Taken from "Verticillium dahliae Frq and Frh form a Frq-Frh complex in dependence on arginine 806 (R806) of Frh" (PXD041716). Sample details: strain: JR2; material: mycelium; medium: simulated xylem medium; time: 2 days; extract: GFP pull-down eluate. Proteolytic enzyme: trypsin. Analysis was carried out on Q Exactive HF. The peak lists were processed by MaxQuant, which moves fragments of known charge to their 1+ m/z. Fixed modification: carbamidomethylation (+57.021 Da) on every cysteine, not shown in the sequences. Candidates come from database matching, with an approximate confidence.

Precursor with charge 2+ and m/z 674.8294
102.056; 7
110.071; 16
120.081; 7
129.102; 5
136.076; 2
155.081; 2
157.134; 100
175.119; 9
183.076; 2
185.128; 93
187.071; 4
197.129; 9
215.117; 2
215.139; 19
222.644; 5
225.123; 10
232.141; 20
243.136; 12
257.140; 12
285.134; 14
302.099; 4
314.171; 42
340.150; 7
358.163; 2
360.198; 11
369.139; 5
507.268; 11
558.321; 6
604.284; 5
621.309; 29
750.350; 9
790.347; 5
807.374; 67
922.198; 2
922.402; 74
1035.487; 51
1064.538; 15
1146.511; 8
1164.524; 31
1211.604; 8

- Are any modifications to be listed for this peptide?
  Negative.

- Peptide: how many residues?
  Residue count: 12.

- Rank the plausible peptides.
  ALELDGENFQGR (confident)

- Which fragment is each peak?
  Imm-E 102.056 | Imm-F 120.081 | a2 157.134 | y1 175.119 | b2 185.128 | int(GE) 187.071 | y2-NH3 215.117 | int(LE-CO) 215.139 | int(LE-H2O) 225.123 | y2 232.141 | int(LE) 243.136 | int(DGE) 302.099 | b3 314.171 | int(ELD-H2O) 340.150 | int(ELD) 358.163 | y3 360.198 | y4 507.268 | y5-NH3 604.284 | y5 621.309 | y6 750.350 | y7-NH3 790.347 | y7 807.374 | y8 922.402 | y9 1035.487 | y10-H2O 1146.511 | y10 1164.524

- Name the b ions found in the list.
  b2 and b3.

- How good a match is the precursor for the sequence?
  The computed m/z is 674.8282; the error is therefore +1.7 ppm.